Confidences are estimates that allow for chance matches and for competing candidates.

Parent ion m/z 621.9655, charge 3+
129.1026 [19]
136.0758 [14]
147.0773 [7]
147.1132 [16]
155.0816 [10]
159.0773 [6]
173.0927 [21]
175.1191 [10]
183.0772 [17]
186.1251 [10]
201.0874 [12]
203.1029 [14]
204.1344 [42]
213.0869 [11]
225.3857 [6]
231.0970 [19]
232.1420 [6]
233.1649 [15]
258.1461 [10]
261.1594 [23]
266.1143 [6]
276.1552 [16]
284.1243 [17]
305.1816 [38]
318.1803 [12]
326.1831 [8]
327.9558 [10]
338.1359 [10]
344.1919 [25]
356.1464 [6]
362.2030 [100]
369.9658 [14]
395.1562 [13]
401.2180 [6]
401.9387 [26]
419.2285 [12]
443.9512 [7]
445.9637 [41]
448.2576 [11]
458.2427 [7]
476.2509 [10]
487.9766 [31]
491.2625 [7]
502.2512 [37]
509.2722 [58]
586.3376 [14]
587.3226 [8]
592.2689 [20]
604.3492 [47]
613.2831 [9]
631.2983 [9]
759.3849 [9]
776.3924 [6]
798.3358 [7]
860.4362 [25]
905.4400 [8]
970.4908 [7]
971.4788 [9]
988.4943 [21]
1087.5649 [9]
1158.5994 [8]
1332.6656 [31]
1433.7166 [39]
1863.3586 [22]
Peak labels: 129.1026 -> y1-H2O; 147.1132 -> y1; 173.0927 -> a2; 183.0772 -> b2-H2O; 201.0874 -> b2; 203.1029 -> y3^2; 258.1461 -> y2-H2O; 276.1552 -> y2; 284.1243 -> b3-H2O; 338.1359 -> internal-EPE-H2O; 356.1464 -> internal-EPE; 502.2512 -> y4; 613.2831 -> y5-H2O; 631.2983 -> y5; 759.3849 -> y6; 860.4362 -> y7; 970.4908 -> y8-H2O; 988.4943 -> y8; 1087.5649 -> y9; 1158.5994 -> y10; 1332.6656 -> y12; 1433.7166 -> y13
First choice: EATETSSAVQTKEPEEK
Confidence: almost certain, 99%
Chemical formula: C76H126N20O34
Calculated monoisotopic mass: 1862.8745 Da
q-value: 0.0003
Organism: Saccharomyces cerevisiae
Residues the ladder does not order: E1-A2, T3-E4

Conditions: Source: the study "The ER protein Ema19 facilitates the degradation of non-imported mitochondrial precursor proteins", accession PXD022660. Organisms in this study: Chlamydomonas reinhardtii and Saccharomyces cerevisiae. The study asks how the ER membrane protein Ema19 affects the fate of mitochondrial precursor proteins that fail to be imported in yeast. Sample details: material: cell lysate; medium: full medium with 2% glucose; extract: GFP-Trap co-immunoprecipitation, on-bead tryptic digest. The proteins underwent trypsin digestion. Mass spectrometer used: Q Exactive HF. Peaks come from MaxQuant's processed lists, in which most multiply charged fragments are given as 1+.